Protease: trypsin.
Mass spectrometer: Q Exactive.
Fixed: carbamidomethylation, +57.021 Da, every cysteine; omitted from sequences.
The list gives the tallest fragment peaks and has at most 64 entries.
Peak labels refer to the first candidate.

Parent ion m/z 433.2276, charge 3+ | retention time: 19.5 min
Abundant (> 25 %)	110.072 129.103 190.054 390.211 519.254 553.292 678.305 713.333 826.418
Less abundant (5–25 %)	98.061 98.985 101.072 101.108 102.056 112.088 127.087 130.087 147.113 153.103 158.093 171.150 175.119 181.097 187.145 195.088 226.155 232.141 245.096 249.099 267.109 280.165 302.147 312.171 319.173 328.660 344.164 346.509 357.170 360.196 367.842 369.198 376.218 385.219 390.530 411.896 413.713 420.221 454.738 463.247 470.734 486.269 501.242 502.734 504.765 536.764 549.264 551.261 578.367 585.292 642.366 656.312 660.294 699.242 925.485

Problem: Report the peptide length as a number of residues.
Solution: 12 residues in total.

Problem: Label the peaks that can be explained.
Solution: 175.119 y1; 232.141 y2; 319.173 y3; 390.211 y4; 519.254 y5; 656.312 y6; 328.660 y6(2+); 713.333 y7; 357.170 y7(2+); 826.418 y8; 413.713 y8(2+); 925.485 y9; 463.247 y9(2+); 536.764 y10(2+); 585.292 y11(2+); 390.530 y11(3+); 226.155 b2; 642.366 b6; 454.738 b8(2+); 158.093 y1-17; 302.147 y3-17; 501.242 y5-18; 504.765 y10-64(2+); 553.292 y11-64(2+); 578.367 b6-64; 101.108 a1; 411.896 precursor-64(3+); 195.088 GH internal; 245.096 PM[Oxidation] internal; 249.099 HE-18 internal; 267.109 HE internal; 344.164 PM[Oxidation]V internal; 360.196 M[Oxidation]VL internal; 102.056 imm(E); 110.072 imm(H); 112.088 imm(R-17)

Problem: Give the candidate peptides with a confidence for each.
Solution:
1) KPM[Oxidation]VLGHEASGR (99%)